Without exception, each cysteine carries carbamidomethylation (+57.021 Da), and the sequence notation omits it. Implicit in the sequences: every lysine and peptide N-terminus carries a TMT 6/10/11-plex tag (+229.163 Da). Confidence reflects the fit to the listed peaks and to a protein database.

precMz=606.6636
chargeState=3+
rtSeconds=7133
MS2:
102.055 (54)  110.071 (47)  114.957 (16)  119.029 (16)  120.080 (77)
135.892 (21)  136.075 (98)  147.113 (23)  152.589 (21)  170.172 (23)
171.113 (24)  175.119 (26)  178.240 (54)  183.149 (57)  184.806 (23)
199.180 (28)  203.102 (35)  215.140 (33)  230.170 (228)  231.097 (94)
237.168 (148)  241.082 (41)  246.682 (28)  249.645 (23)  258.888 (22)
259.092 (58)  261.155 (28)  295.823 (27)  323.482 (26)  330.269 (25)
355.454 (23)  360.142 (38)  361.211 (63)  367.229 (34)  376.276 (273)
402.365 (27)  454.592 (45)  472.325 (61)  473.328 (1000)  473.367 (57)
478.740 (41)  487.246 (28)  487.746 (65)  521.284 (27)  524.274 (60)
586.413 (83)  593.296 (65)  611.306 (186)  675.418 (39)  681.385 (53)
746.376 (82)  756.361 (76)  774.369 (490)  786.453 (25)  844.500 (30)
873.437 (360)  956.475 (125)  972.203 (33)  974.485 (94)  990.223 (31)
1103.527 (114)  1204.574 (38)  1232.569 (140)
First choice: MYSYVTEELPK
Confidence: 0.99
Other possibilities: n/a
Modified residues: only the fixed ones; Cleavages seen: 10 of 10; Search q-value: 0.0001; Protein match: S-formylglutathione hydrolase (ESD, A0ABI7ZFB1); Protein positions: 120-130; Protein's organism: Felis catus
Ion assignments: 473.328 is y2, 774.369 is b4, 873.437 is b5, 376.276 is y1, 230.170 is intact tag, 611.306 is b3, 237.168 is y2²⁺, 1232.569 is b8, 956.475 is b6-H2O, 1103.527 is b7, 136.075 is Imm-Y, 974.485 is b6, 231.097 is int TE, 586.413 is y3, 746.376 is a4, 756.361 is b4-H2O, 593.296 is b3-H2O, 361.211 is b1, 524.274 is b2, 259.092 is int EE, 102.055 is Imm-E, 241.082 is int EE-H2O, 1204.574 is a8, 360.142 is int TEE, 203.102 is int TE-CO, 844.500 is y5

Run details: Sample from Felis catus. Conditions of this sample: material: kidney medulla. Digest: trypsin. The instrument in this experiment was Orbitrap Fusion Lumos.